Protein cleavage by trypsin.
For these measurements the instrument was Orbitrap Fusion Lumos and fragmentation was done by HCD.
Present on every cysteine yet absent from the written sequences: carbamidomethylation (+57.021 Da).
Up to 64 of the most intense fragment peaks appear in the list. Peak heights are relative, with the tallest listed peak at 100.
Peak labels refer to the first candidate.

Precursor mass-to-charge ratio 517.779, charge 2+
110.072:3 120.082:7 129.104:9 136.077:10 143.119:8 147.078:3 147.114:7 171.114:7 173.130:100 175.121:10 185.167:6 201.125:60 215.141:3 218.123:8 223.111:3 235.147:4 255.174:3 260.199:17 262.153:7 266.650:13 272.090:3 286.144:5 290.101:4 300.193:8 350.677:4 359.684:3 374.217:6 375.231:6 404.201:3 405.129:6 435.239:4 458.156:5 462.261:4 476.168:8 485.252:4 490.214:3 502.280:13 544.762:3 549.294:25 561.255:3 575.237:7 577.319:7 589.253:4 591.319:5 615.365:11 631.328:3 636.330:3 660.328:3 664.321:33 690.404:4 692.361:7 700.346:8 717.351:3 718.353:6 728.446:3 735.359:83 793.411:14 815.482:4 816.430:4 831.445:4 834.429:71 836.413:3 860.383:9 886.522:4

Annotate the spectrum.
129.104 y1-H2O, 143.119 int. VA-CO, 147.114 y1, 171.114 int. VA, 173.130 a2, 201.125 b2, 260.199 y2, 272.090 int. N[Deamidated]SS-H2O, 286.144 int. VAN[Deamidated], 290.101 int. N[Deamidated]SS, 300.193 b3, 375.231 y3, 405.129 int. N[Deamidated]SSD, 462.261 y4, 549.294 y5, 660.328 b7, 664.321 y6, 717.351 y7-H2O, 735.359 y7, 834.429 y8

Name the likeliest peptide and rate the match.
SLVAN[Deamidated]SSDLK
Match confidence: 99%

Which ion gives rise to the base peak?
m/z 173.130 corresponds to a2, i.e. the first 2 residues (SL), charge 1+, minus CO.

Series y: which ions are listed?
y1, y2, y3, y4, y5, y6, y7 and y8.

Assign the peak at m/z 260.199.
m/z 260.199 represents y2, namely the last 2 residues (LK), charge 1+.

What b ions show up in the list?
b2, b3 and b7.